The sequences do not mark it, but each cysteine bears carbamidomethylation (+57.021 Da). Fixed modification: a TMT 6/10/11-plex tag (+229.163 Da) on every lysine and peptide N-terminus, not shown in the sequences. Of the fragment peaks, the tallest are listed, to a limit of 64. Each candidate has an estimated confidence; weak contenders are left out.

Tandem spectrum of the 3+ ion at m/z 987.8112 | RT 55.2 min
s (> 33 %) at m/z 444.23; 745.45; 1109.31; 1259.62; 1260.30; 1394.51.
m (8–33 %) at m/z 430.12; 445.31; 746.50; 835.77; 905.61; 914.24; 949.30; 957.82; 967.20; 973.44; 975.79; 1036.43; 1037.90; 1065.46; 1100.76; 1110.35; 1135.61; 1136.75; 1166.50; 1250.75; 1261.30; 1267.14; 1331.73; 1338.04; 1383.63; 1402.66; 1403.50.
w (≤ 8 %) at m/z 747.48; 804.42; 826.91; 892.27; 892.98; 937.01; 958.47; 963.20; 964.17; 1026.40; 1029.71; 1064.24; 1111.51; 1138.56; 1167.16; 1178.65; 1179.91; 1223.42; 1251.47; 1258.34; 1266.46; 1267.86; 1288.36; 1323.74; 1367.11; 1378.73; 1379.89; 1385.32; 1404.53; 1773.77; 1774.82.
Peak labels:
y4	444.23
y8	804.42
y10 +CT	1065.46
y11 +L	1178.65
y13 +SL	1378.73
y17++	914.24
y20++ +CMV	1109.31
y21++ +D	1166.50
y22++ +I	1223.42
b2 +AE	430.12
b5 +SID	745.45
b7 +CM	1036.43
b8 +V	1135.61
b10 +PV	1331.73
b13++ +TE(na)S	835.77
b15++ +LL	949.30
b21++	1259.62
b22++ +G	1288.36
b23++ +V	1338.04
b24++ +I	1394.51
b13-H2O++	826.91
b21-H2O++	1250.75
b24-H2O++	1385.32
y9 or b6	905.61
y4 M+1	445.31
b5 M+1	746.50
b8 M+1	1136.75
y13 M+1	1379.89
Likeliest peptide: AESIDCMVPVTESLLCTGSTDGVIR plus a sodium ion in place of a proton (+21.982 Da), site not determined
Certainty: 90%
Source protein: WD repeat-containing protein 55 (WDR55, Q9H6Y2) | Residues: 253-277 | Taxon: Homo sapiens | Measured neutral mass: 2960.412 Da

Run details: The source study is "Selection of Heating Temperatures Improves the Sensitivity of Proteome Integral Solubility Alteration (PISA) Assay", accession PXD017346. The sample was sourced from Homo sapiens. The sample: material: cell line lysate. The digestion used trypsin. Instrument: Orbitrap Fusion, CID. Fragment tolerance: 0.5 m/z.